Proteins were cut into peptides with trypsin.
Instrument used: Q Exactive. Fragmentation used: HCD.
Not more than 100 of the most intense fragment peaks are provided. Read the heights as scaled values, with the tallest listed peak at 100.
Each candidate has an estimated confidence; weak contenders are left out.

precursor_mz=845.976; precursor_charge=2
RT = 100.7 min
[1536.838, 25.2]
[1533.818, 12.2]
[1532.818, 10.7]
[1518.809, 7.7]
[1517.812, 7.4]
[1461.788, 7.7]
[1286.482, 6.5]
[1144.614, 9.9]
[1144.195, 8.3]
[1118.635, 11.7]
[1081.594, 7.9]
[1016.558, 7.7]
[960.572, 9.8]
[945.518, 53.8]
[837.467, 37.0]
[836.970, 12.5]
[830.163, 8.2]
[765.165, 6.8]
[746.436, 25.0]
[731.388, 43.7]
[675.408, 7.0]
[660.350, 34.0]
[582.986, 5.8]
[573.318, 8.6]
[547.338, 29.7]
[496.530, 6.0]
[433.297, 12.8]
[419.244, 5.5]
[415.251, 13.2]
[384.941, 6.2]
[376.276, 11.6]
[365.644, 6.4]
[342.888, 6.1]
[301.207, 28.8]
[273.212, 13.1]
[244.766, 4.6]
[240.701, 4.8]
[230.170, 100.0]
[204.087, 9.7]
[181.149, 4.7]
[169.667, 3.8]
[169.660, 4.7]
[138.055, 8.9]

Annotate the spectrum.
m/z 376.276: y1
m/z 433.297: y2
m/z 547.338: y3
m/z 746.436: y5
m/z 960.572: y7
m/z 1118.635: y9
m/z 301.207: b1
m/z 415.251: b2
m/z 573.318: b4
m/z 660.350: b5
m/z 731.388: b6
m/z 945.518: b8
m/z 1016.558: b9
m/z 1144.614: b10
m/z 273.212: a1
m/z 836.970: parent-H2O^2+
m/z 837.467: parent-NH3^2+
m/z 230.170: intact tag

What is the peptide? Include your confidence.
[TMT6plex]-ANGTSALTAQNGK[TMT6plex] - 0.99

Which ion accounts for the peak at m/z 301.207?
At m/z 301.207 the ion is b1, which denotes the first residue (A), charge 1+.